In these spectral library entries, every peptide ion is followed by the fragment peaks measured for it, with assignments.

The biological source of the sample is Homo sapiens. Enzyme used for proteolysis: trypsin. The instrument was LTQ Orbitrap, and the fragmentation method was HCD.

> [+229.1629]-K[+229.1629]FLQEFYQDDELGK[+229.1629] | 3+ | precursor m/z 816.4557
110.072/3.8;
120.081/17.8 imm. F;
136.076/30.1 imm. Y;
175.156/3.9;
176.160/5.7;
181.098/3.6;
188.160/4.4;
230.171/56.5 whole tag;
245.077/3.6 int(DE);
248.181/8.2;
280.221/8.2;
283.145/4.4;
294.218/9.8 b1++;
338.183/3.6;
342.092/3.8;
353.755/16.6;
367.752/18.9 b2++;
376.276/21.3 y1;
387.743/5.6;
410.297/20.9;
424.294/26.5 b3++;
430.303/3.7;
432.809/4.6;
433.298/58.6 y2;
474.326/17.4;
487.823/5.5;
488.324/42.8 b4++;
538.346/3.7;
538.848/41.4;
544.331/3.9 b5-NH3++;
546.382/28.7 y3;
552.344/9.4;
552.845/100.0 b5++;
559.435/4.1 a1;
587.429/14.7 b1;
603.874/3.6;
612.382/33.6;
625.882/4.1;
626.380/37.0 b6++;
657.414/7.8 y4-H2O;
675.424/21.4 y4;
693.915/10.5;
706.500/5.1 a2;
707.912/9.2 b7++;
716.424/5.2;
734.497/11.2 b2;
771.943/3.8 b8++;
772.442/4.1 y5-H2O;
790.451/19.9 y5;
819.594/4.3 a3;
829.456/5.3 b9++;
847.584/9.4 b3;
886.967/9.3 b10++;
905.478/24.5 y6;
947.547/4.8;
975.641/13.7 b4;
1016.513/12.0 y7-NH3;
1033.538/13.6 y7;
1076.693/6.2 a5;
1104.684/18.8 b5;
1196.601/8.3 y8;
1223.760/5.6 a6;
1251.752/8.8 b6;
1343.659/4.0 y9
Certainty: almost certain, 99%

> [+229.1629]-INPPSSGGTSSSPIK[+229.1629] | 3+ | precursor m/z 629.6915
110.071/17.0;
115.087/4.8;
136.076/4.4;
157.061/7.5;
159.076/4.7 int(GT);
171.077/9.4;
171.259/5.2;
175.119/13.9;
183.150/10.2;
188.160/9.1;
198.088/6.6;
199.108/4.8;
201.124/4.5;
202.083/4.5 int(SGG);
211.036/4.3;
227.103/9.3;
230.150/5.8;
230.171/100.0 whole tag;
248.181/30.6;
255.145/8.5;
270.145/4.5;
277.678/5.9;
293.710/13.9 y3++;
315.260/14.4 a1;
326.205/6.2;
343.255/31.9 b1;
376.276/80.7 y1;
395.228/6.3;
429.302/7.7 a2;
433.242/6.0;
456.338/14.5;
457.298/96.1 b2;
457.342/40.8;
459.231/4.8;
465.295/6.2;
477.324/8.2;
489.361/35.1 y2;
497.774/4.4;
500.384/8.0;
501.325/8.2;
506.784/8.5;
527.375/13.6;
528.379/79.5;
549.329/8.7;
554.352/9.3 b3;
563.325/6.2;
585.408/4.8;
586.414/73.0 y3;
597.841/5.1;
606.350/4.5;
620.346/28.4;
669.885/4.6;
673.445/12.0 y4;
738.432/16.1 b5;
760.477/8.6 y5;
773.393/4.6;
825.465/11.0 b6;
847.510/7.1 y6;
882.489/6.1 b7;
911.518/4.5 a8;
939.513/10.4 b8;
942.512/6.0;
1101.680/5.0;
1105.597/4.6
Certainty: almost certain, 99%

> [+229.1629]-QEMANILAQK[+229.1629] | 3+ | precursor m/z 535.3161
110.071/27.9;
113.071/4.8;
120.081/18.4;
136.076/20.0;
155.119/6.3;
157.133/5.1;
171.474/4.2;
173.151/3.1;
175.119/14.7;
175.156/3.6;
176.160/4.8;
183.114/4.5;
186.088/6.6 int(AN);
188.160/4.5;
199.181/3.3;
200.140/4.2;
213.087/3.3;
227.432/3.6;
230.171/78.5 whole tag;
243.666/4.0;
244.158/6.1 y2-NH3++;
248.181/10.8;
254.152/3.9;
266.693/4.5;
270.109/3.5;
273.214/3.0;
292.129/3.7;
313.244/3.8;
315.259/4.1;
343.255/9.1;
358.229/15.1 b1;
373.760/5.0;
376.276/65.3 y1;
386.261/4.3;
412.276/17.8;
433.299/18.4;
459.278/4.0 a2;
460.262/4.9;
487.272/40.2 b2;
487.309/9.4 y2-NH3;
501.977/3.2;
504.335/31.6 y2;
515.346/3.1;
523.344/5.8;
524.348/7.8;
525.359/8.4;
573.345/5.9;
575.373/56.9 y3;
589.389/6.7;
590.318/7.5 a3;
605.349/4.5;
618.312/43.1 b3;
628.409/5.2;
656.401/3.6;
661.354/7.9 a4;
674.377/3.8;
688.453/14.2 y4;
689.349/41.4 b4;
704.417/4.6;
758.371/5.1;
775.398/15.9 a5;
803.392/100.0 b5;
888.485/3.7 a6;
916.478/9.0 b6
Certainty: almost certain, 99%

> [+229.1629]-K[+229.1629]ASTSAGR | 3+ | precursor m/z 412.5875
112.087/19.3 imm. R-NH3;
113.071/6.4;
115.050/11.0;
115.087/16.4;
116.071/22.8;
153.066/8.7;
158.092/46.4 y1-NH3;
161.092/7.2;
167.082/32.2;
171.076/16.5;
172.108/7.7;
173.092/8.9;
175.119/55.2 y1;
176.160/7.8;
185.092/22.2;
188.160/7.7;
215.114/13.1 y2-NH3;
219.080/7.0;
221.095/9.7;
230.077/24.2;
230.170/85.1 whole tag;
233.095/17.6;
239.106/11.2;
247.196/8.7;
248.181/6.1;
280.220/23.1;
286.151/6.9 y3-NH3;
294.217/9.0 b1++;
303.179/7.1 y3;
315.739/10.8;
329.737/6.4 b2++;
359.254/7.9;
373.252/13.2 b3++;
376.276/62.1;
390.209/11.5 y4;
409.779/21.9;
423.776/15.1 b4++;
429.303/6.5;
430.304/7.7;
453.295/24.0;
458.287/17.4 b5-H2O++;
463.308/100.0;
467.292/36.5 b5++;
488.814/14.0;
490.319/6.9;
491.259/10.5 y5;
491.307/7.7;
502.811/10.2 b6++;
503.794/12.0;
530.802/10.4;
531.317/10.6 b7++;
539.315/40.2;
539.815/91.1;
564.357/25.7;
578.289/15.6 y6;
594.350/6.2;
649.326/24.5 y7;
849.462/8.1;
903.486/7.1;
904.478/10.3;
919.497/24.7;
921.498/46.6;
925.524/10.6;
927.511/13.9
Certainty: almost certain, 99%

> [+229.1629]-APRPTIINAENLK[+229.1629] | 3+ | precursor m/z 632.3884
110.071/51.0;
112.087/3.9 imm. R-NH3;
120.081/9.4;
136.076/7.6;
155.081/6.0;
157.133/3.2;
158.093/3.7;
167.082/3.6;
171.114/3.4;
173.150/3.3;
175.119/11.8;
175.157/4.7;
186.153/4.5;
188.160/9.4;
195.077/3.4;
199.108/3.7;
220.151/3.3;
228.135/3.5;
230.170/99.1 whole tag;
248.181/100.0;
255.174/4.8;
269.171/6.5 b3-NH3++;
273.213/7.1 a1;
289.208/4.1;
301.209/11.0 b1;
315.260/3.4;
343.255/5.3;
354.224/3.7;
376.276/54.5 y1;
376.734/3.9 b5++;
400.276/5.7;
419.280/11.6;
433.299/3.6;
475.821/4.1;
476.257/6.9;
487.309/4.2;
489.361/10.9 y2;
504.334/7.8;
537.335/6.0 b3-NH3;
546.841/11.7 b8++;
568.361/4.9;
575.324/6.2;
582.357/5.2 b9++;
600.864/3.6;
601.389/12.9;
603.403/13.1 y3;
615.367/3.7;
616.351/3.7;
626.716/5.5 precursor-NH3+++;
646.879/12.6 b10++;
703.901/9.0 b11++;
717.423/3.2;
732.448/8.1 y4;
735.436/11.3 b5-NH3;
803.486/7.1 y5;
848.516/8.3 b6-NH3;
861.005/4.1;
869.014/3.3;
869.516/9.1;
870.016/17.3;
917.524/7.8 y6;
1030.612/3.9 y7;
1092.672/3.6 b8;
1264.749/3.5
Certainty: almost certain, 99%